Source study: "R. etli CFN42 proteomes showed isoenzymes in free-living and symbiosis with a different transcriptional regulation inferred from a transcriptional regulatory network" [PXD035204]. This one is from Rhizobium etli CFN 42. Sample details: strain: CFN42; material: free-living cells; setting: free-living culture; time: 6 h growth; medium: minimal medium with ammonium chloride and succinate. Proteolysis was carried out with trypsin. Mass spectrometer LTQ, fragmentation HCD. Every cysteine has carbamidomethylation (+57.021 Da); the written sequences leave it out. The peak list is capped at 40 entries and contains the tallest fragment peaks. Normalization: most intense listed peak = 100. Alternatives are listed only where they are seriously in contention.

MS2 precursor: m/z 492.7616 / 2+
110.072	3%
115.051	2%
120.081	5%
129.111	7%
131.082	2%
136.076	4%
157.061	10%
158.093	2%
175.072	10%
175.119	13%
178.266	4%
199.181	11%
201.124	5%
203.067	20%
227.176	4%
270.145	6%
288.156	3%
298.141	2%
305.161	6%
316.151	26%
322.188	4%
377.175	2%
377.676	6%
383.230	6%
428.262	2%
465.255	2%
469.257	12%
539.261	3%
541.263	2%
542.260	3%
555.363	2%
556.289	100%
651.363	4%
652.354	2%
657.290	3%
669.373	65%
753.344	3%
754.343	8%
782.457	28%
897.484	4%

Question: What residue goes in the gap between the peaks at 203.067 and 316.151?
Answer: Measured gap 113.084 versus residue mass 113.084: a match to leucine or isoleucine (L/I).

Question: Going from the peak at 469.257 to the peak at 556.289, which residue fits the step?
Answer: Gap: 87.032 | Match: serine (S) | Residue mass: 87.032

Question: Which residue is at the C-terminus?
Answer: Arginine, R.

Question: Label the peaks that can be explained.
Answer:
* 175.12 = y1+
* 322.19 = y2+
* 469.26 = y3+
* 556.29 = y4+
* 669.37 = y5+
* 782.46 = y6+
* 897.48 = y7+
* 203.07 = b2+
* 316.15 = b3+
* 158.09 = y1-NH3+
* 305.16 = y2-NH3+
* 539.26 = y4-NH3+
* 651.36 = y5-H2O+
* 298.14 = b3-H2O+
* 175.07 = a2+
* 288.16 = a3+
* 199.18 = int(LL-CO)
* 201.12 = int(LS)
* 227.18 = int(LL)
* 120.08 = immonium F

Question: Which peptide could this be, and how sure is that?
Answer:
#1 SDLLSFFR | almost certain, 99%